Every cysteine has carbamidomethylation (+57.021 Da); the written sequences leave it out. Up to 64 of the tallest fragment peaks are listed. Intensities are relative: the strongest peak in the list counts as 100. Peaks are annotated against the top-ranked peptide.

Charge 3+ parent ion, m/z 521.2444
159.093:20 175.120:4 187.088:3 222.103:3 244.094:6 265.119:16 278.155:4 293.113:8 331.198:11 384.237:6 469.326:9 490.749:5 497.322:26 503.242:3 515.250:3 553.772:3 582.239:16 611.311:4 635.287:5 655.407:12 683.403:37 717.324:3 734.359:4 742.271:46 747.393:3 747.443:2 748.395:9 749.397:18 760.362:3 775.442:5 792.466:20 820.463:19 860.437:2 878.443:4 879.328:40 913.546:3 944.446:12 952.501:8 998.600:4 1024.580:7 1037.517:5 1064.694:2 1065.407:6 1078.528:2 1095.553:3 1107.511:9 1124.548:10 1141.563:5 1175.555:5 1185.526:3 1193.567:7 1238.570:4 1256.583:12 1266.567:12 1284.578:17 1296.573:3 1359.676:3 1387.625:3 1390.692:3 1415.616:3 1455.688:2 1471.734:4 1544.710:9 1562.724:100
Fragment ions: 278.155: y2, 582.239: y5, 742.271: y6, 879.328: y7, 1065.407: y8, 384.237: b4, 497.322: b5, 683.403: b6, 820.463: b7, 490.749: b8^2, 1037.517: b9, 1124.548: b10, 1284.578: b11, 1415.616: b12, 1387.625: y12-18, 1107.511: b10-17, 553.772: b10-18^2, 1266.567: b11-18, 469.326: a5, 655.407: a6, 792.466: a7, 1256.583: a11, 515.250: precursor-18^3, 159.093: imm. W
Best hit: RAVGIWHCGSCMK [99%]
Chemical formula: C65H104N22O17S3
Error: +0.1 ppm
Intensity explained: 53%
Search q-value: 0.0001
Taxon: Homo sapiens
Precursor neutral mass: 1560.711 Da

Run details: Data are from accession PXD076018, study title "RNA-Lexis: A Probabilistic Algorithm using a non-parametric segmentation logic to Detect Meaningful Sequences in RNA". This one is from Homo sapiens. Enzymatic digestion was performed using trypsin. Source instrument: Orbitrap Exploris 480. Where isotope peaks gave a fragment's charge, it was converted to its singly charged m/z.